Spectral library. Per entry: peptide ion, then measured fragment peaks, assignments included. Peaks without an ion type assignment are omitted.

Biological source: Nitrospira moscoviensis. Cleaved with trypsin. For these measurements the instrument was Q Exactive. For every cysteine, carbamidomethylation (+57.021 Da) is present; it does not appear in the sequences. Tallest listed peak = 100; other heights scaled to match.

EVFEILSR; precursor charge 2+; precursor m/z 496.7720
72.081 32 Imm-V
84.045 8 Imm-E-H2O
86.096 100 Imm-L/I
102.055 15 a(1)
120.080 69 Imm-F
158.092 6 y(1)-NH3
175.118 20 y(1)
201.122 49 a(2)
229.117 7 b(2)
249.122 10 internal FE-CO
262.149 11 y(2)
277.116 19 internal FE
375.233 22 y(3)
488.319 26 y(4)
599.345 4 y(5)-H2O
617.357 16 y(5)
764.427 22 y(6)
Confidence: 99%

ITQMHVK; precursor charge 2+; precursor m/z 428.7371
72.081 21 Imm-V
74.060 20 Imm-T
84.081 15 Imm-K-NH3
86.097 100 Imm-L/I
110.071 18 Imm-H
129.102 17 y(1)-H2O
130.086 8 y(1)-NH3
147.112 17 y(1)
187.143 14 a(2)
514.281 7 y(4)
743.383 8 y(6)
Confidence: 95%

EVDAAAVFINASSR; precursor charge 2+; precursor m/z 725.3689
102.055 19 a(1)
115.086 18 internal AA-CO
120.080 30 Imm-F
143.081 17 internal AA
175.118 37 y(1)
187.071 17 internal DA
201.122 88 a(2)
211.107 43 b(2)-H2O
229.117 20 b(2)
258.108 27 internal DAA
326.133 82 b(3)-H2O
397.171 45 b(4)-H2O
468.205 38 b(5)-H2O
486.219 17 b(5)
534.260 15 y(5)
557.250 20 b(6)
647.338 47 y(6)
794.413 100 y(7)
893.478 76 y(8)
964.521 84 y(9)
1035.537 46 y(10)
Confidence: 99%

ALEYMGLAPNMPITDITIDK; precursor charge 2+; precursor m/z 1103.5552
157.133 38 a(2)
183.148 12 internal PI-CO
185.128 62 b(2)
211.142 12 internal PI
212.102 30 internal PN
242.147 13 internal GLA
262.139 27 y(2)
302.153 18 internal MGL
314.169 51 b(3)
343.143 27 internal PNM
352.132 16 internal YMG
427.218 30 internal PITD
476.270 26 y(4)
540.302 28 internal PITDI
553.277 12 internal PNMPI
589.349 21 y(5)
637.300 14 a(6)
665.291 22 b(6)
704.376 13 y(6)
805.422 30 y(7)
1015.567 52 y(9)
1357.698 100 y(12)
1428.745 43 y(13)
Confidence: 99%

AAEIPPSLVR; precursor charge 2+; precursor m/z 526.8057
84.045 13 Imm-E-H2O
86.097 100 Imm-L/I
102.055 23 Imm-E
112.087 9 Imm-R-NH3
115.086 43 a(2)
143.081 70 b(2)
175.118 34 y(1)
272.123 54 b(3)
286.181 12 y(5)++
334.706 33 y(6)++
571.352 14 y(5)
651.384 9 y(6)-NH3
668.406 85 y(6)
Confidence: 99%